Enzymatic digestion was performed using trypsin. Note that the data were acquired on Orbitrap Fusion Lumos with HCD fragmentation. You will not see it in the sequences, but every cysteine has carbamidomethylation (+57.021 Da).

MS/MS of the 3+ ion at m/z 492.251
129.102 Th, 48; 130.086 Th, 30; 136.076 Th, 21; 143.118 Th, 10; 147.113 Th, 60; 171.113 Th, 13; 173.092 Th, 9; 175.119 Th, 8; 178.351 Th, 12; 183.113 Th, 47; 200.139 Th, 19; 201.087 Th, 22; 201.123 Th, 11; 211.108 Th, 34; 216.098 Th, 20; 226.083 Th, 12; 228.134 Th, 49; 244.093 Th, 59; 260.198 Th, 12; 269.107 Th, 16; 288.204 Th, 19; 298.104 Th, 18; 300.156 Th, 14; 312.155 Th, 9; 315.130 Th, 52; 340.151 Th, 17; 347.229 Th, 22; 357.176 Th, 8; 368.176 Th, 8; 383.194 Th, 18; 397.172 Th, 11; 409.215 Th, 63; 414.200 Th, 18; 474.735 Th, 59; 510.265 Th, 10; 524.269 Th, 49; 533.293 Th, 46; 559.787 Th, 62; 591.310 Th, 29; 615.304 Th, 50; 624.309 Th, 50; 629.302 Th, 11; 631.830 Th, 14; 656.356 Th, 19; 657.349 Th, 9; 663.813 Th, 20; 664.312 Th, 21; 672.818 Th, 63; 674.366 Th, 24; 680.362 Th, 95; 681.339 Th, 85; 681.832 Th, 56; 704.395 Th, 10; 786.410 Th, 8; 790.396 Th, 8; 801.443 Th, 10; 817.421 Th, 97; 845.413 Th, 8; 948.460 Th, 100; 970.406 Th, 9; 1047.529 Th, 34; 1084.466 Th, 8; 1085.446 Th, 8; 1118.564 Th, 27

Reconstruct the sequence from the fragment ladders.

The 3+ precursor ion, m/z 492.251, has neutral mass 1473.731 Da.

y ladder, read from the C-terminal end, beginning with water plus a proton (19.018):
y1 147.113: +128.095 = K
y2 260.198: +113.085 = L/I
y3 347.229: +87.031 = S
y(n) 533.293: +186.064 = a mass that would fit W, or A + D, or E + G
y(n) 680.362: +147.069 = F
y(n) 817.421: +137.059 = H
y(n) 948.460: +131.039 = M
y(n) 1047.529: +99.069 = V
y(n) 1118.564: +71.035 = A
Beyond the last y ion, up to the whole peptide (MH+): 356.17 = residues left unassigned

b series, read from the N-terminus, starting from a proton (1.007):
b2 228.134: +227.127 = a mass that would fit A + R, or L/I + N, or Q + V
b3 357.176: +129.042 = E

Putting the steps together: {227.127}EAVMHF{186.064}SLK. This is not a full sequence. L stands for leucine or isoleucine, which have the same mass.

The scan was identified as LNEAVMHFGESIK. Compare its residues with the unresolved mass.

227.127 Da is LN, whose residues add up to 227.127.
186.064 Da is GE, whose residues add up to 186.064.
The peptide's calculated mass is 1473.729 Da.

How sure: 99%
Ion assignments: y1-H2O 129.102; y1-NH3 130.086; internal AV-CO 143.118; y1 147.113; internal AV 171.113; internal EA-CO 173.092; internal SI-H2O 183.113; a2 200.139; internal EA 201.087; internal SI 201.123; b2-NH3 211.108; internal NE-CO 216.098; internal NE-H2O 226.083; b2 228.134; internal NE 244.093; y2 260.198; internal MH 269.107; internal EAV 300.156; internal NEA 315.130; b3-NH3 340.151; y3 347.229; b3 357.176; internal VMH 368.176; y7++ 409.215; internal NEAV 414.200; y8++ 474.735; y9++ 524.269; y5 533.293; y10++ 559.787; y11-H2O++ 615.304; y11++ 624.309; y12-NH3++ 672.818; y6 680.362; y7 817.421; y8 948.460; y9 1047.529; y10 1118.564